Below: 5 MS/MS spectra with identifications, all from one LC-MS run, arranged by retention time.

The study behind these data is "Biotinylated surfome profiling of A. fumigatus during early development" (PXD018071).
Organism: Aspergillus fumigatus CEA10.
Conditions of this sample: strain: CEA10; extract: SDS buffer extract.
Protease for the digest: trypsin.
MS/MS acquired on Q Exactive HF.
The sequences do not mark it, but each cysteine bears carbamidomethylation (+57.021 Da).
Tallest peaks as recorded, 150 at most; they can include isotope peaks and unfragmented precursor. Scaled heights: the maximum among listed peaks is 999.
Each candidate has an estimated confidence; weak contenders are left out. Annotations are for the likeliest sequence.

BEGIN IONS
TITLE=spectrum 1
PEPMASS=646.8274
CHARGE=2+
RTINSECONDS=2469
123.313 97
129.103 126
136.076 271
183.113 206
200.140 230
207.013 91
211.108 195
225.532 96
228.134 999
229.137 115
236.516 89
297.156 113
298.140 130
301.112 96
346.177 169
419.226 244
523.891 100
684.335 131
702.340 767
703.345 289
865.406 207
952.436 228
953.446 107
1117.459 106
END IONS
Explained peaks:
y(4): 419.23
y(7) +PAN(+0.98): 702.34
y(8) +Y: 865.41
y(9) +S: 952.44
b(2) +LN: 228.13
y(1)-H2O: 129.10
y(7)-H2O: 684.34
b(2)-NH3: 211.11
a(2): 200.14
imm(Y): 136.08
b(2) iso1: 229.14
y(7) iso1: 703.35
y(9) iso1: 953.45
Potential peptides:
1. LNISYPAN(+0.98)GSQK, probability 85%
Calculated monoisotopic mass: 1291.6408 Da; Precursor mass error: -0.5 ppm; Cleavages seen: 5 of 11; Protein's organism: Aspergillus fumigatus; Observed mass: 1291.640 Da

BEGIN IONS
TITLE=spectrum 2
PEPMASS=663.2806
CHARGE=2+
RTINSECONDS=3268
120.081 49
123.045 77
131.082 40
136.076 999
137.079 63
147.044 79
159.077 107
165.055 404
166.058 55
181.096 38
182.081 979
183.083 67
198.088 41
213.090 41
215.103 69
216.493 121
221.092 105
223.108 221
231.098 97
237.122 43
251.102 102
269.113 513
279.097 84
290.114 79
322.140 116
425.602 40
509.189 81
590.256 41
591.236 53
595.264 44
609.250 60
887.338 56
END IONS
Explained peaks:
y(1) +Y: 182.08
y(2) +S: 269.11
b(2) +YG: 221.09
b(6): 609.25
b(8) +YD: 887.34
y(2)-H2O: 251.10
y(3)-H2O: 322.14
b(3)-H2O: 290.11
b(6)-H2O: 591.24
internal SA-CO: 131.08
internal SA: 159.08
internal DV: 215.10
internal TE: 231.10
internal YD: 279.10
internal TEYD: 509.19
imm(Y): 136.08
imm(Y) iso1: 137.08
y(1) iso1: 183.08
Potential peptides:
1. YGSATEYDVASY, probability 90%
Calculated monoisotopic mass: 1324.5459 Da; Precursor mass error: +0.5 ppm; Cleavages seen: 5 of 11; Protein's organism: Aspergillus fumigatus; Observed mass: 1324.547 Da; Cleavage: one end was not made by the enzyme

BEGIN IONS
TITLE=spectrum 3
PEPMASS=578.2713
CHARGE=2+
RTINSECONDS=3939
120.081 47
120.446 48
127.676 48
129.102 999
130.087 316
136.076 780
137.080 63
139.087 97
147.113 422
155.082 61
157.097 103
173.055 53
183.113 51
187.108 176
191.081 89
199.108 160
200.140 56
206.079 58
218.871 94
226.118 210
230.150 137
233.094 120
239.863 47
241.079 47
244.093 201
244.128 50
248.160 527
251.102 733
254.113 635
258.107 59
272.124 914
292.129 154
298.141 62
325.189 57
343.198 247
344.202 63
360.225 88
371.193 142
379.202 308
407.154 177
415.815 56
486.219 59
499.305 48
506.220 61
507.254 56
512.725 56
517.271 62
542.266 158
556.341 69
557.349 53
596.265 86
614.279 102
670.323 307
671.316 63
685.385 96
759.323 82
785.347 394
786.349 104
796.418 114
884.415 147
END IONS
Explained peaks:
y(1) +K: 147.11
y(2) +T: 248.16
y(3) +M: 379.20
y(4) +Y: 542.27
y(6) +GA: 670.32
y(7) +D: 785.35
y(8) +V: 884.42
b(1) +(+27.99)-K: 157.10
b(2) +D: 272.12
b(3) +V: 371.19
b(4) +D: 486.22
b(6) +GA: 614.28
y(1)-NH3: 130.09
y(2)-H2O: 230.15
b(2)-H2O: 254.11
b(6)-H2O: 596.27
a(1): 129.10
a(2): 244.13
a(3): 343.20
internal DG: 173.06
internal MT: 233.09
internal DGA: 244.09
internal GAY: 292.13
internal DGAY: 407.15
imm(Y): 136.08
imm(Y) iso1: 137.08
a(3) iso1: 344.20
y(7) iso1: 786.35
Potential peptides:
1. (+27.99)-KDVDGAYMTK, probability 90%
Calculated monoisotopic mass: 1154.5278 Da; Precursor mass error: +0.2 ppm; Cleavages seen: 8 of 9; Protein's organism: Homo sapiens; Observed mass: 1154.528 Da

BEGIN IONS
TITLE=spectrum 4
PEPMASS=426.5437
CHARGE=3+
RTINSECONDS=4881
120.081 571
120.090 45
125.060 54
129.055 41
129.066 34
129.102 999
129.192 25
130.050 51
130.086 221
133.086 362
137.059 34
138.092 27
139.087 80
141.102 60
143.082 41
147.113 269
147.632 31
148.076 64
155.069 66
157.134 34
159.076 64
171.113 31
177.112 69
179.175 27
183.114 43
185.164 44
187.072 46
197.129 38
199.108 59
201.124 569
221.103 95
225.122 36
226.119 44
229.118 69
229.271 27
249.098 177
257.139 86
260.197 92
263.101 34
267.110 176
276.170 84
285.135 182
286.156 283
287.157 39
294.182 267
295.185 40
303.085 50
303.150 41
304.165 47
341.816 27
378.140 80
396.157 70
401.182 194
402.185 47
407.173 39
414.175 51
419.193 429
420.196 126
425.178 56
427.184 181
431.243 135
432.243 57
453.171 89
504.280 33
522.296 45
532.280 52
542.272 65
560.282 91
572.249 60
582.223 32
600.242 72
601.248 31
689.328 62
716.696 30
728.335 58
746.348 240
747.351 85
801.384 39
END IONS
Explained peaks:
y(1) +K: 147.11
y(2) +F: 294.18
y(3) +H: 431.24
y(4) +E: 560.28
y(5) +E: 689.33
y(6) +G: 746.35
b(2) +(+27.99)-FK: 304.17
b(3) +D: 419.19
b(4) +L: 532.28
y(1)-H2O: 129.10
y(1)-NH3: 130.09
y(4)-H2O: 542.27
y(6)-H2O: 728.34
b(2)-H2O: 286.16
b(3)-H2O: 401.18
a(1): 148.08
a(2): 276.17
a(4): 504.28
internal EHF: 414.18
internal GEEH: 453.17
imm(F): 120.08
b(2)-H2O iso1: 287.16
y(2) iso1: 295.19
b(3)-H2O iso1: 402.19
b(3) iso1: 420.20
y(3) iso1: 432.24
y(6) iso1: 747.35
Potential peptides:
1. (+27.99)-FKDLGEEHFK, probability 90%
Calculated monoisotopic mass: 1276.6088 Da; Precursor mass error: +0.4 ppm; Cleavages seen: 8 of 9; Protein's organism: Bos taurus; Observed mass: 1276.609 Da

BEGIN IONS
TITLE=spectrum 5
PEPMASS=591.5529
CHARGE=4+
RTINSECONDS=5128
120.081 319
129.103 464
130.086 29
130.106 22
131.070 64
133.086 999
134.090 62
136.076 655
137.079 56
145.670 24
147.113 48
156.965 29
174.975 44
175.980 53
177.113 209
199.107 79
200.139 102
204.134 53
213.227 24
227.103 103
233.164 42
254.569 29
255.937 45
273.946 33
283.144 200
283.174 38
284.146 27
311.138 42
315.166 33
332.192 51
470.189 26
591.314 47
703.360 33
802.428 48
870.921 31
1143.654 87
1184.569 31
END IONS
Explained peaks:
y(1) +K: 147.11
y(2) +G: 204.13
y(3) +Q: 332.19
y(6) +ELE: 703.36
y(7) +V: 802.43
y(15)²⁺: 870.92
b(2) +YF: 311.14
y(1)-H2O: 129.10
y(1)-NH3: 130.09
y(3)-NH3: 315.17
a(2): 283.14
imm(F): 120.08
imm(Y): 136.08
y(1)-H2O iso1: 130.11
imm(Y) iso1: 137.08
a(2) iso1: 284.15
Potential peptides:
1. YFLAKPEIGEEFHVELEQGK, probability 90%
Calculated monoisotopic mass: 2362.1845 Da; Precursor mass error: -0.9 ppm; Cleavages seen: 7 of 19; Protein's organism: Aspergillus fumigatus; Observed mass: 2362.182 Da